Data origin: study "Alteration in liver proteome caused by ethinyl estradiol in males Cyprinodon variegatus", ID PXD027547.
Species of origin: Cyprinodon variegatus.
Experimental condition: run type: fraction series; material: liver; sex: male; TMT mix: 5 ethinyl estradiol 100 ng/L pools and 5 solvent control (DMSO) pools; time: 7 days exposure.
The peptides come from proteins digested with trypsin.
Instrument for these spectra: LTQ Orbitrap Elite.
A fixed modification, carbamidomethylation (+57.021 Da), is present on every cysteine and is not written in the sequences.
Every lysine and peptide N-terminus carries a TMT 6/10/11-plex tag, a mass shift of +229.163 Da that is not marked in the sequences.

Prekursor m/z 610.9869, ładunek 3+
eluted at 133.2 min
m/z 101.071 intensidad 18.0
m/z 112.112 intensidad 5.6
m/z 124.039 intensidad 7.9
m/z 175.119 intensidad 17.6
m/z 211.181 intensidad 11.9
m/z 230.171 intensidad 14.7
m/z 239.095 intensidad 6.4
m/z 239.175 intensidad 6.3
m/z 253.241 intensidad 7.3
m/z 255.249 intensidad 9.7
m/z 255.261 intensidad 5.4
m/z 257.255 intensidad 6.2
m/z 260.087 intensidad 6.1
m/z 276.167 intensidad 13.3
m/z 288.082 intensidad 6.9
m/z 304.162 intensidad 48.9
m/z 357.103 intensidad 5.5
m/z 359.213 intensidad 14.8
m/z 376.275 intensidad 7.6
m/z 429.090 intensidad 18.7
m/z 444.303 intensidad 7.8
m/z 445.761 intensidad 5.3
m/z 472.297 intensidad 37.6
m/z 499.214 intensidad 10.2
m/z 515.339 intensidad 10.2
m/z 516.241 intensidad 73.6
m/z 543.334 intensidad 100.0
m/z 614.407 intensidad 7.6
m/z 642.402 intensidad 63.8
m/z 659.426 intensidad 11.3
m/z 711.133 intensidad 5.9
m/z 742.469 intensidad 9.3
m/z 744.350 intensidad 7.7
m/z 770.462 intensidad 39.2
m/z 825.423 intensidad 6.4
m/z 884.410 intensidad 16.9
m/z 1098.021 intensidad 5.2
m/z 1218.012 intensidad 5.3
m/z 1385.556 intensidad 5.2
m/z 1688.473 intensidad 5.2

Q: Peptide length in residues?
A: 14 amino acid residues.

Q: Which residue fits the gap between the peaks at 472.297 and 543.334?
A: Difference 71.037, in line with alanine (A) (residue mass 71.037).

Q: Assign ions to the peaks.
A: 543.334 = b3, 516.241 = y4, 642.402 = b4, 304.162 = y2, 770.462 = b5, 472.297 = b2, 101.071 = Q immonium, 175.119 = y1, 884.410 = y8-64, 359.213 = b1, 230.171 = whole tag, 515.339 = a3, 499.214 = y4-17, 742.469 = a5, 444.303 = a2, 744.350 = y6, 614.407 = a4

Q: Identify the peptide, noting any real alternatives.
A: ELAVQLGM[+15.9949]LDPDER (99%)

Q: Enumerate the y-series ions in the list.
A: y1, y2, y4 and y6.

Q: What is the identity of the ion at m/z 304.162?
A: The ion y2 accounts for m/z 304.162: the last 2 residues (ER), charge 1+.

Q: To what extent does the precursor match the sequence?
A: m/z calculated: 610.9871. Resulting error: -0.4 ppm.

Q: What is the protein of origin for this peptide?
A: Peroxiredoxin-6 (A0A3Q2E494), residues 107 to 120.